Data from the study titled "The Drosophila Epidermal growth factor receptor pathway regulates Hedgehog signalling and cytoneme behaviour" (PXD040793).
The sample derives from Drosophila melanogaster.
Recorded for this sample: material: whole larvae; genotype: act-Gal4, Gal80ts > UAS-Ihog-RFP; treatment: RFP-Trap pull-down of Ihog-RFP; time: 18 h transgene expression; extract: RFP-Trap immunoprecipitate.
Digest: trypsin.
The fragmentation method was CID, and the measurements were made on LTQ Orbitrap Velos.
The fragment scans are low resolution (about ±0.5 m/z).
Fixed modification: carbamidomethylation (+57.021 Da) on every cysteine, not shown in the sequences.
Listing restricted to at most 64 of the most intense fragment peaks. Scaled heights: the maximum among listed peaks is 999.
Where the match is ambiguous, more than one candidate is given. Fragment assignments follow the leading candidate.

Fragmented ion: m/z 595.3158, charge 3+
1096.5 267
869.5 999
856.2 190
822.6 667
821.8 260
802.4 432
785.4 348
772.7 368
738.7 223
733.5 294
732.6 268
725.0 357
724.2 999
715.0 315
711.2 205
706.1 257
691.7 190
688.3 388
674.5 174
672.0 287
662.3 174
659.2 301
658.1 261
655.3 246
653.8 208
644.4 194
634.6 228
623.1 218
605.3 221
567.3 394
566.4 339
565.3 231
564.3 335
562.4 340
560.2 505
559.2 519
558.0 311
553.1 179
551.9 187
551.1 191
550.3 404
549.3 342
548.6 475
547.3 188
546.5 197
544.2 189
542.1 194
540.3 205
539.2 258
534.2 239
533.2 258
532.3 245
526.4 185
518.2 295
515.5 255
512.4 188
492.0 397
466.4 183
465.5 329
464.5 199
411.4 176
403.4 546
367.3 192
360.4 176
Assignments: 869.5 b7, 403.4 y3, 548.6 b9^2, 802.4 y7, 492.0 b8^2, 688.3 y6, 518.2 y4, 1096.5 b9, 515.5 y9^2, 605.3 b10^2, 711.2 y12^2, 691.7 b12^2
What it could be:
#1 HLILDYNLNLGDLDR (99%)
Chemical formula: C79H126N22O25; Precursor mass error: -0.5 ppm; Bonds covered: 8 of 14; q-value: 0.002; Measured neutral mass: 1782.926 Da; Residues the ladder does not order: H1-I3, L4-Y6, L13-R15